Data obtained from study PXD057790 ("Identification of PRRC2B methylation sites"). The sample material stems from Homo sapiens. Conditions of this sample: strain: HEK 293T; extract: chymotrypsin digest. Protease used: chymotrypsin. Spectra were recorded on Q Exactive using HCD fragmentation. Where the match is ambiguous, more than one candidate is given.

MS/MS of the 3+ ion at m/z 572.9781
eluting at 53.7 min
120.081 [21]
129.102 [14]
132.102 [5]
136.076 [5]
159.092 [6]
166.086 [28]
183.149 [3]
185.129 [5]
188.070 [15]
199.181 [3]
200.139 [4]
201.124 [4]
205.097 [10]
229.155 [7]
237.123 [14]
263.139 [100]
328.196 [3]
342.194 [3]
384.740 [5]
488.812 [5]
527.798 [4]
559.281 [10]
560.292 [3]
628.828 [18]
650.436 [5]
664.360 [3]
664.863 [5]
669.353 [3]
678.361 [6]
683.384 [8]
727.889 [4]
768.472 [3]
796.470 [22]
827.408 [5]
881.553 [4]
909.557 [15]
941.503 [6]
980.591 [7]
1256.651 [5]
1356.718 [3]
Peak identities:
m/z 263.139: y2
m/z 166.086: y1
m/z 120.081: imm(F)
m/z 628.828: b12++
m/z 678.361: b13++
m/z 941.503: b9
m/z 1256.651: b12
m/z 201.124: internal LS
m/z 727.889: b14++
m/z 200.139: b2
m/z 527.798: b10++
m/z 669.353: b13-H2O++
m/z 328.196: internal KAQ
Interpretation: AKKAQDEGLLSDVVPF (confidence 90%)
Monoisotopic mass: 1715.9094 Da
Explained intensity: 52%
Bonds covered: 7 of 15
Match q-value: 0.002
Source protein: Trifunctional enzyme subunit beta, mitochondrial (HADHB, P55084)
Protein positions: 252-267
Species: Homo sapiens
Precursor neutral mass: 1715.912 Da
Order taken from the database: A1-K2, K3-L9, S11-D12